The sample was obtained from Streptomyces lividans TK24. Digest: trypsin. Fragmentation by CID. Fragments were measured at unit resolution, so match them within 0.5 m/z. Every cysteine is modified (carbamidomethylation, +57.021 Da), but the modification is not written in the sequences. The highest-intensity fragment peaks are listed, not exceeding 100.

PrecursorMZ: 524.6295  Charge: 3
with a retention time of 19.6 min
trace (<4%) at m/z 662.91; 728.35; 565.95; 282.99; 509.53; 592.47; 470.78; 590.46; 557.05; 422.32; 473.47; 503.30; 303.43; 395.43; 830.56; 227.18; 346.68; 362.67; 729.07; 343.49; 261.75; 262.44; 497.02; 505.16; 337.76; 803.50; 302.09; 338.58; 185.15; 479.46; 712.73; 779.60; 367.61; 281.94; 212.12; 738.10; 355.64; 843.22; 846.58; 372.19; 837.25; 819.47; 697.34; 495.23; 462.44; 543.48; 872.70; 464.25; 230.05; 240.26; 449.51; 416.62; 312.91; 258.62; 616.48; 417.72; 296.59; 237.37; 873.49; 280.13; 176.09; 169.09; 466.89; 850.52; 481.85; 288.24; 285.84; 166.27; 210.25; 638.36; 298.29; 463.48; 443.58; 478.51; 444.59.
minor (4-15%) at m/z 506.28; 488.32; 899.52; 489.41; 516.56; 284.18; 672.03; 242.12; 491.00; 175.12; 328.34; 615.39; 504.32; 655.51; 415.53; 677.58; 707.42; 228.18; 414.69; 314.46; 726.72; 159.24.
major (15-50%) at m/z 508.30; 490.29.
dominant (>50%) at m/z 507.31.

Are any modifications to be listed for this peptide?
Modifications to report: none.

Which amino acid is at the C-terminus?
R (arginine).

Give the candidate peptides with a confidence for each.
TGALVVDKDGKEIAR
How sure: 98%

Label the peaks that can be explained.
159.24: b2; 175.12: y1; 230.05: b3; 488.32: y4; 507.31: y9-H2O^2+; 516.56: y9^2+; 899.52: b9

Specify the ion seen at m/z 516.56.
mz=516.56; ion=y9^2+; description=the last 9 residues (DKDGKEIAR), charge 2+